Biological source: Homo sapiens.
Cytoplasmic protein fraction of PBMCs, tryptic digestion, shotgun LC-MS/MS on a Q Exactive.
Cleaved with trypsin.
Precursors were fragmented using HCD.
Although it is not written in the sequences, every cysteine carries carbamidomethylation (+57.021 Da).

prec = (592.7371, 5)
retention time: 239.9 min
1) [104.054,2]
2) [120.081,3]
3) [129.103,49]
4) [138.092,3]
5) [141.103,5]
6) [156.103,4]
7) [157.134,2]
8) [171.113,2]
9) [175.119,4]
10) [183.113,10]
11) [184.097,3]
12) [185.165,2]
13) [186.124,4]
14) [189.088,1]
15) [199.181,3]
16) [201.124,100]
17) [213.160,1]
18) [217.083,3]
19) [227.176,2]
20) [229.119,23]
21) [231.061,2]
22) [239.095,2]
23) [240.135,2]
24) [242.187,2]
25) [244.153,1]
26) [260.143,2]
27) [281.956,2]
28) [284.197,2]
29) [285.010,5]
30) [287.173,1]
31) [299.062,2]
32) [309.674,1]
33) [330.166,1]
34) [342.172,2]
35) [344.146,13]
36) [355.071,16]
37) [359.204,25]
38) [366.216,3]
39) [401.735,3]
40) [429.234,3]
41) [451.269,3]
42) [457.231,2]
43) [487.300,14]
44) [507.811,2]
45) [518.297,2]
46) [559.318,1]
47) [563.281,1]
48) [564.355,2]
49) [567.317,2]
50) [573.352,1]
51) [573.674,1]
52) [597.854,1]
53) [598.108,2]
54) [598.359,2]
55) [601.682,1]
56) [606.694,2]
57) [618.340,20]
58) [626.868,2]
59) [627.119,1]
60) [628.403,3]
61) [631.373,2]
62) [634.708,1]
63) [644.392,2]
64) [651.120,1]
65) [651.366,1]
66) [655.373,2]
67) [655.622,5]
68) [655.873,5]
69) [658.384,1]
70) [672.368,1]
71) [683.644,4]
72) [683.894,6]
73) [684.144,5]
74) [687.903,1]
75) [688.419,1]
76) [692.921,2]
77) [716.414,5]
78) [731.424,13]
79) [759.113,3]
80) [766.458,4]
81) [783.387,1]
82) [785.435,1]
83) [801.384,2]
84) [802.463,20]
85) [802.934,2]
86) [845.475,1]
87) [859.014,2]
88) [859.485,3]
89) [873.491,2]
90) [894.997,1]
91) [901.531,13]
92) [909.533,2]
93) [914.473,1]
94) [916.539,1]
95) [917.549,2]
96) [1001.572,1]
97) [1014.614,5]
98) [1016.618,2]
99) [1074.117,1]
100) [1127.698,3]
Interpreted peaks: 175.12 y1, 359.20 y3, 487.30 y4, 244.15 y4++, 618.34 y5, 309.67 y5++, 731.42 y6, 366.22 y6++, 802.46 y7, 401.74 y7++, 901.53 y8, 451.27 y8++, 1014.61 y9, 507.81 y9++, 1127.70 y10, 564.36 y10++, 628.40 y11++, 692.92 y12++, 766.46 y13++, 859.01 y15++, 909.53 y16++, 606.69 y16+++, 644.39 y17+++, 1074.12 y19++, 716.41 y19+++, 759.11 y20+++, 873.49 y23+++, 229.12 b2, 457.23 b4, 785.44 y7-NH3, 201.12 a2, 429.23 a4, 171.11 int. VA, 185.17 int. IV-CO, 186.12 int. GK, 189.09 int. SE-CO, 199.18 int. LL-CO, 213.16 int. IV, 217.08 int. SE, 227.18 int. LL, 231.06 int. DD, 242.19 int. LK, 260.14 int. MK, 284.20 int. IVA, 287.17 int. TGK, 330.17 int. SEL, 344.15 int. LDD, 518.30 int. FEKL, 104.05 imm M, 120.08 imm F
Leading candidate: DLLDDLKSELTGKFEKLIVALMKPSR (0.99)
Error: +0.9 ppm
Measured neutral mass: 2958.649 Da
Residues the ladder does not order: D1-L2, D5-L6, S8-E9, G12-K13, P24-S25